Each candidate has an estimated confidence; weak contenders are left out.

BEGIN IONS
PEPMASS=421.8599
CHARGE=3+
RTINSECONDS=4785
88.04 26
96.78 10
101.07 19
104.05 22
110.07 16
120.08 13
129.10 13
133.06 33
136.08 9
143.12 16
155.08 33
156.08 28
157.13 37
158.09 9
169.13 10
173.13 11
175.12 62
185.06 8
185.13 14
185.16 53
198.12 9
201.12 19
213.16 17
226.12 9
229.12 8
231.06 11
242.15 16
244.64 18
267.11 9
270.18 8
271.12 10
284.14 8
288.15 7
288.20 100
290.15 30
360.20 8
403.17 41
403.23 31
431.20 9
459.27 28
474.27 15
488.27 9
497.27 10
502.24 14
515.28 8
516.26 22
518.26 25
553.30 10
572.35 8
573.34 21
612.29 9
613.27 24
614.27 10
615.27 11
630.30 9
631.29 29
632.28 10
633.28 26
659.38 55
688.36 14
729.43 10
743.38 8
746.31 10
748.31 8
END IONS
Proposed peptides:
- MRDLDDDDLR (0.99)
Calculated monoisotopic mass: 1262.5561 Da
Precursor error: +1.4 ppm
Explained intensity: 41%
Bonds covered: 8 of 9
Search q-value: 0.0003
Measured neutral mass: 1262.558 Da
Peak annotations: y(1) = 175.12, y(2) = 288.20, y(3) = 403.23, y(4) = 518.26, y(5) = 633.28, y(6) = 748.31, y(7)^2 = 431.20, b(2) = 288.15, b(3) = 403.17, b(4) = 516.26, b(5) = 631.29, b(6) = 746.31, y(1)-NH3 = 158.09, y(5)-H2O = 615.27, b(2)-NH3 = 271.12, b(5)-H2O = 613.27, a(4) = 488.27, precursor^2 = 632.28, imm D = 88.04, imm M = 104.05, b(5)-H2O+i = 614.27

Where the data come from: Digestion enzyme: trypsin. Tandem mass spectra were obtained on Q Exactive by means of HCD fragmentation.